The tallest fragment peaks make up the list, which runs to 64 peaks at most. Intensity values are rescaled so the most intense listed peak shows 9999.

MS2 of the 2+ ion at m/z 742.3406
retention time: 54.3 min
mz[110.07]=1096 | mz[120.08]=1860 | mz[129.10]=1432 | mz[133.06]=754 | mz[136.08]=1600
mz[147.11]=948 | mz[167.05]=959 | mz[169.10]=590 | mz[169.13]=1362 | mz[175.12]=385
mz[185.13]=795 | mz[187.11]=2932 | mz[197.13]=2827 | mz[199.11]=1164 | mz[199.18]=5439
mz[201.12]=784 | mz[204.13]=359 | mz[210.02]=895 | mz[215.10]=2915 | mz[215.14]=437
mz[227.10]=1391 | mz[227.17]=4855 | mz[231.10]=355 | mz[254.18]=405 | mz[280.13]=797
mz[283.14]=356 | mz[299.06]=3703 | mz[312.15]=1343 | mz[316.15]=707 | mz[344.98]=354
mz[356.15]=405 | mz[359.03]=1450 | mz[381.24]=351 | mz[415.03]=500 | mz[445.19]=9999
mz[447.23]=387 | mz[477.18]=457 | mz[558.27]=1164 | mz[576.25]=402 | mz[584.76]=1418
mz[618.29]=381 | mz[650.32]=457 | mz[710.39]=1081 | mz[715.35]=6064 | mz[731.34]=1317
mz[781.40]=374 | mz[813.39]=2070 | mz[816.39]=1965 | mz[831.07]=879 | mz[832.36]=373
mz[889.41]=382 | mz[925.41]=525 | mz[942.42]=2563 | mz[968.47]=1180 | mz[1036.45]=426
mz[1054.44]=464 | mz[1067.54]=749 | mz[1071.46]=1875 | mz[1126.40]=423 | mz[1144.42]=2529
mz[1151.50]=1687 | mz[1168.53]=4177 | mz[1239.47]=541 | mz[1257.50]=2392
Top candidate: DVTPEEYDRVFN, probability 99%
PTMs: none
Calculated mass: 1482.6627 Da
Precursor error: +2.7 ppm
Intensity explained: 29%
Cleavages seen: 8 of 11
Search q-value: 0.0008
Neutral mass: 1482.667 Da
Specificity: one end was not made by the enzyme
Order not shown by the fragments: D1-V2, D8-V10
Marked peaks: 1168.53 -> y_9; 187.11 -> a_2; 215.10 -> b_2; 942.42 -> y_7; 813.39 -> y_6; 1071.46 -> y_8; 120.08 -> F immonium; 1151.50 -> y_9-NH3; 136.08 -> Y immonium; 584.76 -> y_9(2+); 280.13 -> y_2; 133.06 -> y_1; 316.15 -> b_3; 925.41 -> y_7-NH3; 1054.44 -> y_8-NH3; 650.32 -> y_5; 356.15 -> PEE internal; 576.25 -> y_9-NH3(2+)

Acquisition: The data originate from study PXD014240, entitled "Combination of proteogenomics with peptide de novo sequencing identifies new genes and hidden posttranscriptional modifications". The specimen is from Sordaria macrospora. Recorded for this sample: strain: R19027 (wild type); genotype: wild type; genome: PRJNA391581; material: mycelium; time: 7 days; medium: BMM liquid medium; method: trypsin digestion, pH 8. Enzyme: trypsin.